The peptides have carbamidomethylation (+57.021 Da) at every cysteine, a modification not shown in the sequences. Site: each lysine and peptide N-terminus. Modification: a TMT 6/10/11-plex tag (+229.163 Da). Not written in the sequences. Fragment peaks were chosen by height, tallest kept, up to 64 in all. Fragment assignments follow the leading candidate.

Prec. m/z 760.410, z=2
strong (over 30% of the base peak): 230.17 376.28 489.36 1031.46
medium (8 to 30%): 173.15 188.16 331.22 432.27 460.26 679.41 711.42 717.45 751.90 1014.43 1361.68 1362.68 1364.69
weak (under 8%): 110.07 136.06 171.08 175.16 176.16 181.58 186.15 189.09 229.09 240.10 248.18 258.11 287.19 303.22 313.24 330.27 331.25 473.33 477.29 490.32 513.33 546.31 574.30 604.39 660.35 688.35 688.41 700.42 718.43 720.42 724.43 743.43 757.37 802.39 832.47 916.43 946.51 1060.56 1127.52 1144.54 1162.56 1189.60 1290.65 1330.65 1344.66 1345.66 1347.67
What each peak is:
376.28	y1
489.36	y2
604.39	y3
718.43	y4
832.47	y5
946.51	y6
1060.56	y7
1189.60	y8
331.22	b1
460.26	b2
574.30	b3
688.35	b4
802.39	b5
916.43	b6
1031.46	b7
1144.54	b8
700.42	y4-H2O
1014.43	b7-NH3
1127.52	b8-NH3
303.22	a1
432.27	a2
546.31	a3
660.35	a4
751.90	p-NH3^2
229.09	int. NN
230.17	intact tag
Interpretation: TENNNNDIK (prob. 99%)
Monoisotopic mass: 1518.8044 Da; Cleavages seen: 8 of 8; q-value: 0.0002; Measured neutral mass: 1518.805 Da; Residues whose order the peaks leave open: none

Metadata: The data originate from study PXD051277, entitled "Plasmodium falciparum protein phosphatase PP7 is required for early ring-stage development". In terms of species, the sample is from Plasmodium falciparum 3D7. The sample: strain: 3D7 DiCre PP7-HA:loxP; material: schizonts (saponin-lysed parasite pellet); medium: RPMI 1640 with Albumax II in human erythrocytes; extract: SMOAC phosphopeptide enrichment, basic reversed-phase fractionation; tmt channels: vehicle (DMSO) vs rapamycin-induced PP7 disruption, 5 each; fraction: fraction 4. Digestion enzyme: trypsin. How were the spectra acquired? On Orbitrap Eclipse, using HCD.